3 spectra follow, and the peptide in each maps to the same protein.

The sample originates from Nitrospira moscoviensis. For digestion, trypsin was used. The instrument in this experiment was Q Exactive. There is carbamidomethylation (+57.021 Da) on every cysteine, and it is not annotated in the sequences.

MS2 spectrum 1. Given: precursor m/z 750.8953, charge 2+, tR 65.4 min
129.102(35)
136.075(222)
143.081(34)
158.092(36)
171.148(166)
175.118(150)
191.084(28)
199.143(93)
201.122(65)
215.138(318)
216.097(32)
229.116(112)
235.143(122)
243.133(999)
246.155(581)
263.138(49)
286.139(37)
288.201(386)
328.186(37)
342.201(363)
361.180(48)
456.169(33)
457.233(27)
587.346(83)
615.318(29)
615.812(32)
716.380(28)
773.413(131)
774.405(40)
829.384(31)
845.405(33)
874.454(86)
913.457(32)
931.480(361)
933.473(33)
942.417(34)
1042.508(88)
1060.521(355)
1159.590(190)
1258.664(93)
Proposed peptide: IEVVEGTGELLDAR 99%
Matched peaks:
158.092: y1-17
171.148: int. VV-28
175.118: y1
199.143: int. VV
201.122: int. EV-28
215.138: a2
216.097: int. GTG
229.116: int. EV
243.133: b2
246.155: y2
286.139: int. VEG
328.186: int. EVV
342.201: b3
361.180: y3
587.346: y5
773.413: y7
874.454: y8
931.480: y9
1042.508: y10-18
1060.521: y10
1159.590: y11
1258.664: y12

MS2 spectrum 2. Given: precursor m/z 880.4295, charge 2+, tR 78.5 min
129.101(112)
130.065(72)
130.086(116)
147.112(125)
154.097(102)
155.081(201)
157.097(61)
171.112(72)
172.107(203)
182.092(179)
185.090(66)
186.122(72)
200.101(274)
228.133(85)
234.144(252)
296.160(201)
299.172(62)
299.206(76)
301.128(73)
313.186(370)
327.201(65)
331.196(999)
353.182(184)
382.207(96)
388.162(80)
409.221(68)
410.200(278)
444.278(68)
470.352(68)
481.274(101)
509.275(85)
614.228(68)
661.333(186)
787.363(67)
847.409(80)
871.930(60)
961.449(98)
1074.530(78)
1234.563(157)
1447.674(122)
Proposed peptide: QALGGVCLNWGCIPSK 99%
Matched peaks:
129.101: y1-18
130.086: y1-17
147.112: y1
157.097: int. GV
171.112: int. LG
172.107: a2
182.092: b2-18
185.090: int. PS
200.101: b2
228.133: int. LN
234.144: y2
296.160: b3-17
299.172: int. ALGG
301.128: int. NW
313.186: b3
327.201: int. LGGV
331.196: y3
353.182: b4-17
388.162: int. CLN
409.221: b5-18
410.200: b5-17
444.278: y4
661.333: y6
847.409: y7
961.449: y8
1074.530: y9
1234.563: y10
1447.674: y13

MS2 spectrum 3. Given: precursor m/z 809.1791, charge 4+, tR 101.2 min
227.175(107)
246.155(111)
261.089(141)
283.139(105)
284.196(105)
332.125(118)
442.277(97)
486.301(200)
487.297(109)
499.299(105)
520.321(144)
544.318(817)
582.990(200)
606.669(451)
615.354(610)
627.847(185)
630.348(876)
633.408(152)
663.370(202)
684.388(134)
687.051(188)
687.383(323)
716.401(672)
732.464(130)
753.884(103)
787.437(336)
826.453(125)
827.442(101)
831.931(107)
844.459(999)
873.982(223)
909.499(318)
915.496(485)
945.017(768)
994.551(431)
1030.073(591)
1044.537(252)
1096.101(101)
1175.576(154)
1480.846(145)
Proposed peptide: ILGVHIVGAHAADLIHEAAVAMEAGATAGQLAR 99%
Matched peaks:
227.175: b2
246.155: y2
261.089: int. ME
284.196: b3
332.125: int. AME
487.297: y4
499.299: b10(2+)
520.321: b5
544.318: y5
582.990: b17(3+)
606.669: b18(3+)
615.354: y6
627.847: b13(2+)
630.348: b19(3+)
633.408: b6
663.370: b20(3+)
684.388: b14(2+)
687.051: b21(3+)
687.383: b21(3+) 13C
716.401: y7
787.437: y8
826.453: y9-18
844.459: y9
873.982: b17(2+)
909.499: b18(2+)
915.496: y10
945.017: b19(2+)
994.551: b20(2+)
1030.073: b21(2+)
1044.537: y11
1175.576: y12
1480.846: b15

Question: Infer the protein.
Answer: Dihydrolipoyl dehydrogenase (lpd, A0A0K2GBB3).

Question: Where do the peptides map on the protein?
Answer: QALGGVCLNWGCIPSK (36-51), IEVVEGTGELLDAR (108-121), ILGVHIVGAHAADLIHEAAVAMEAGATAGQLAR (412-444).

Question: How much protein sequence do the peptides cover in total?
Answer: That is 63 of 477 residues, so 13%.